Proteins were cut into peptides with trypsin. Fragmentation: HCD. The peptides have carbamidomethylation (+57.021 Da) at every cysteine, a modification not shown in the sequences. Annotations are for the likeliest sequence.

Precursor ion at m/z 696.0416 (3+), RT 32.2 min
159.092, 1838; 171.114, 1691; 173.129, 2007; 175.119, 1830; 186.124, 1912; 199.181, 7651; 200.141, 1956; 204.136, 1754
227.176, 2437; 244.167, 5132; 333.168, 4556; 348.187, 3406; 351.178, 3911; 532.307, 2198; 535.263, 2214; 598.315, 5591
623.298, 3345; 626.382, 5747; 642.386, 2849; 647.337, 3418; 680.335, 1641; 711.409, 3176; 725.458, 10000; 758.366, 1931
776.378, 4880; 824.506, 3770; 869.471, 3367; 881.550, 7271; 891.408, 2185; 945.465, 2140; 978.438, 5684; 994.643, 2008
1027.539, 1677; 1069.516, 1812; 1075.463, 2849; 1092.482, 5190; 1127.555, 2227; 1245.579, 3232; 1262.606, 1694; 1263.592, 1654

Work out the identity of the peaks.
y3 (348.19) | y5 (532.31) | y6 (647.34) | y7 (776.38) | y8 (891.41) | y9 (978.44) | y10 (1092.48) | b6 (626.38) | b7 (725.46) | b9 (881.55) | b10 (994.64) | y7-H2O (758.37) | y10-NH3 (1075.46) | LG internal (171.11)

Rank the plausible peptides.
KLGDIVVVGINSDEDALNSK
Probability: 0.99

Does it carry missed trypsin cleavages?
Missed cleavages: 1; C-terminal to K1.

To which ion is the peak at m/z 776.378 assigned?
mz=776.378; ion=y7; description=the last 7 residues (EDALNSK), charge 1+

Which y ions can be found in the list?
y3, y5, y6, y7, y8, y9 and y10.